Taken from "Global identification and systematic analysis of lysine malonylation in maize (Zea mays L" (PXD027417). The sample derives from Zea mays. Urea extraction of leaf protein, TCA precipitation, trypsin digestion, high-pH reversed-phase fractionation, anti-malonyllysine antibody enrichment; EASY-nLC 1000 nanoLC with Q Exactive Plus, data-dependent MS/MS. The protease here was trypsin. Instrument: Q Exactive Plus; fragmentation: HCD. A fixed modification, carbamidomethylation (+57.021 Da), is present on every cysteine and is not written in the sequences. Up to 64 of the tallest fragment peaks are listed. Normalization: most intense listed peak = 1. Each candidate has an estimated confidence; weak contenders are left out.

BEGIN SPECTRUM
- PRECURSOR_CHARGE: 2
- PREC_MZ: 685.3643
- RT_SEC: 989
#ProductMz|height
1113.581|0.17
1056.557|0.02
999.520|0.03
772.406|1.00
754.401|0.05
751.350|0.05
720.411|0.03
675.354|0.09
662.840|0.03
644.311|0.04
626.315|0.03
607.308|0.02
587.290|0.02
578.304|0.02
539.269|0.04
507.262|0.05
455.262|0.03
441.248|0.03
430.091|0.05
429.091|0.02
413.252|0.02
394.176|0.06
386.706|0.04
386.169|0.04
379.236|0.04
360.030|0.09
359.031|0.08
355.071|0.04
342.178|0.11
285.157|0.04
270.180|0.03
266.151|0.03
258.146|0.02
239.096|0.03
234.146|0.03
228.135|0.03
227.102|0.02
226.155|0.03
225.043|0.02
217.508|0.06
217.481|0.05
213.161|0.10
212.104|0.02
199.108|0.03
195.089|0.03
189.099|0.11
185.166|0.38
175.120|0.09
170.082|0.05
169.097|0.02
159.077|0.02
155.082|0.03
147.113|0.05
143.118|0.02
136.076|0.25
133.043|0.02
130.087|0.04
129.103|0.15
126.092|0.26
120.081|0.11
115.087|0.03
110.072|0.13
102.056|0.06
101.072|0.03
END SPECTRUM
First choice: VIGGGK[+86.0004]PPALCSK
Reliability: firm, 99%
Could also be: none in contention
PTMs: malonylation on K6; Elemental formula: C59H100N16O19S; Calculated monoisotopic mass: 1368.7071 Da; Error: +5.0 ppm; Explained intensity: 49%; Cleavages seen: 9 of 12; Measured neutral mass: 1368.714 Da; Residues whose order the peaks leave open: V1-I2, G4-K6
Ion assignments: y1-H2O = 129.10; y1-NH3 = 130.09; immonium C(cam) = 133.04; y1 = 147.11; internal-PA = 169.10; a2 = 185.17; b2 = 213.16; internal-IGG = 228.14; y2 = 234.15; internal-PPA = 266.15; b3 = 270.18; internal-IGGG = 285.16; internal-PPAL = 379.24; internal-GGGK[+86.0004] = 386.17; y7++ = 386.71; y3 = 394.18; y4 = 507.26; internal-PPALC = 539.27; y5 = 578.30; y6 = 675.35; y7-H2O = 754.40; y7 = 772.41